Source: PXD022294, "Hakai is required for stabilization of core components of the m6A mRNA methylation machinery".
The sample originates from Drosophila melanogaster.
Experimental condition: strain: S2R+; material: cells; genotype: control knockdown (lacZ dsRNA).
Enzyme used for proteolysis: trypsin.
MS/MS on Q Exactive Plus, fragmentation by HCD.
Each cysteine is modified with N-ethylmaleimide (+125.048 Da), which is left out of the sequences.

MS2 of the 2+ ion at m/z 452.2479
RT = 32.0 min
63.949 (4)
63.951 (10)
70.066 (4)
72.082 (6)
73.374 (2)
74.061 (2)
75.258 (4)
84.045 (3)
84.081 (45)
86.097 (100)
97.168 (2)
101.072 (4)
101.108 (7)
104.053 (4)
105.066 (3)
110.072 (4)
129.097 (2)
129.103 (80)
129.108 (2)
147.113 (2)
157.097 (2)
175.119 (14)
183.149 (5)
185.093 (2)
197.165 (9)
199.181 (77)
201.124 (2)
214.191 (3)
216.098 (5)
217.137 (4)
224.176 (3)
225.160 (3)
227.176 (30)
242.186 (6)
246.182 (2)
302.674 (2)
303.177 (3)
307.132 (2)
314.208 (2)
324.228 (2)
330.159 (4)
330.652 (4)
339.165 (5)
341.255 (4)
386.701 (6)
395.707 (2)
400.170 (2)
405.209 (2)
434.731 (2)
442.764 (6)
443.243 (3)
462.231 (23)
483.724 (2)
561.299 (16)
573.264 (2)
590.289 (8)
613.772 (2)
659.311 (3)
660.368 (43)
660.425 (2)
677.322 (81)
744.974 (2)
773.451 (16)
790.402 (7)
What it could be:
- LLSQGTER	99%
Calculated monoisotopic mass: 902.4821 Da | Error: -1.0 ppm | Bonds covered: 6 of 7 | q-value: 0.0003 | From protein: Golgi-specific brefeldin A-resistance guanine nucleotide exchange factor 1 (garz, A1Z8W8) | Protein positions: 646-653 | Species: Drosophila melanogaster | Measured neutral mass: 902.481 Da
What each peak is: y1 175.12 | y3 405.21 | y4 462.23 | y5 590.29 | y6 677.32 | y6 2+ 339.17 | y7 790.40 | y7 2+ 395.71 | b2 227.18 | b3 314.21 | y5-NH3 573.26 | y6-H2O 659.31 | y6-H2O 2+ 330.16 | y6-NH3 2+ 330.65 | y7-H2O 2+ 386.70 | a2 199.18 | p-H2O 2+ 443.24 | internal-LS 201.12 | internal-SQ 216.10 | immonium T 74.06 | immonium E-H2O 84.05 | immonium L/I 86.10 | immonium Q 101.07